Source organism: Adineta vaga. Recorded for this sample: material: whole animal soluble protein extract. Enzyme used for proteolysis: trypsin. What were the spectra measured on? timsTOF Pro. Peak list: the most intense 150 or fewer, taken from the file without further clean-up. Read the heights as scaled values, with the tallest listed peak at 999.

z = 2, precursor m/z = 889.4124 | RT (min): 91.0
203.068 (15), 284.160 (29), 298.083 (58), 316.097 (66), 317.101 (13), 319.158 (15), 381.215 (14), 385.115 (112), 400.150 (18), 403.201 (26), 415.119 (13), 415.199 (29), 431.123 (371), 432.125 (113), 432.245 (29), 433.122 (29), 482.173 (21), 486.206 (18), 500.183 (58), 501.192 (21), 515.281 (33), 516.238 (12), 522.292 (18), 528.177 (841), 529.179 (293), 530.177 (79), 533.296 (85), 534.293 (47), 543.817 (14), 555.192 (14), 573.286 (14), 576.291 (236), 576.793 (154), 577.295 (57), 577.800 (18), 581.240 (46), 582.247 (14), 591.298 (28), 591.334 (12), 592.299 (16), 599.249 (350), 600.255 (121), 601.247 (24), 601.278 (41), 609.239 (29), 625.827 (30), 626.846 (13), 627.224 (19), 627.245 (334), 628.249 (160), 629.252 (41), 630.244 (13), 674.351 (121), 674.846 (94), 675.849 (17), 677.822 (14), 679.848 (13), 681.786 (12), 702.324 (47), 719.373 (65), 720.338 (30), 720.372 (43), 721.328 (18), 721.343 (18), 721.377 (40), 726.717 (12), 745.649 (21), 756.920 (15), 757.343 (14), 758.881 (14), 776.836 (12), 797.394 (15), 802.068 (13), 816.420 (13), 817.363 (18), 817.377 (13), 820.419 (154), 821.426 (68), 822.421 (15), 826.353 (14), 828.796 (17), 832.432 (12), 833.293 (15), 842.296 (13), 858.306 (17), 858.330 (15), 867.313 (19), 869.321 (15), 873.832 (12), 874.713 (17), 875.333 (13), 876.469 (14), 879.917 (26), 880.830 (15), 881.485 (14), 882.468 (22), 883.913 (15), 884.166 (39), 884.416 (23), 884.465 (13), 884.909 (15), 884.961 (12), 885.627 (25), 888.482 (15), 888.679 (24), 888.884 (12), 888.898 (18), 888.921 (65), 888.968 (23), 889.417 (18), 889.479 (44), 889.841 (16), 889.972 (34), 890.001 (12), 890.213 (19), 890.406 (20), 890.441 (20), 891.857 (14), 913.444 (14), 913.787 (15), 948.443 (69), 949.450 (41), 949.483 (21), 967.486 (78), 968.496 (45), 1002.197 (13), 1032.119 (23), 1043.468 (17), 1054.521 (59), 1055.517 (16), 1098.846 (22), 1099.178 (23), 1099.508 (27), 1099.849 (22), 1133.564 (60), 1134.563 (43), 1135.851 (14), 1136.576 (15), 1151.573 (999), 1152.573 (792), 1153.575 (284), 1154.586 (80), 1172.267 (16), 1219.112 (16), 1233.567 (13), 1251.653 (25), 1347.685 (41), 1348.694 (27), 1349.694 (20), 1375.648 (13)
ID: C[Pyro-carbamidomethyl]TADPVPSFTWTLDGK
Confidence: 70%
Not ruled out: none in contention
Observed mass: 1776.810 Da
Matched peaks:
m/z 1151.573: y10
m/z 528.177: b5
m/z 1152.573: y10 isotope
m/z 431.123: b4
m/z 599.249: a6
m/z 627.245: b6
m/z 529.179: b5 isotope
m/z 1153.575: y10 2nd isotope
m/z 576.291: y10^2+
m/z 628.249: b6 isotope
m/z 820.419: y7
m/z 576.793: y10^2+ isotope
m/z 674.351: y12^2+
m/z 600.255: a6 isotope
m/z 432.125: b4 isotope
m/z 533.296: y5
m/z 1154.586: y10 3rd isotope
m/z 967.486: y8
m/z 821.426: y7 isotope
m/z 316.097: b3
m/z 719.373: y6
m/z 1133.564: y10-H2O
m/z 1054.521: y9
m/z 500.183: a5
m/z 298.083: b3-H2O
m/z 577.295: y10^2+ 2nd isotope
m/z 968.496: y8 isotope
m/z 1134.563: y10-H2O isotope
m/z 720.372: y6 isotope
m/z 629.252: b6 2nd isotope
m/z 1347.685: y12
m/z 721.377: y6 2nd isotope
m/z 515.281: y5-H2O
m/z 625.827: y11^2+
m/z 720.338: internal PSFTWT
m/z 284.160: internal VPS
m/z 432.245: y4
m/z 609.239: b6-H2O
m/z 1348.694: y12 isotope
m/z 949.483: y8-H2O
m/z 1349.694: y12 2nd isotope
m/z 577.800: y10^2+ 3rd isotope
m/z 721.343: internal PSFTWT isotope
m/z 1055.517: y9 isotope
m/z 319.158: y3
m/z 381.215: internal PVPS
m/z 758.881: y14-NH3^2+
m/z 317.101: b3 isotope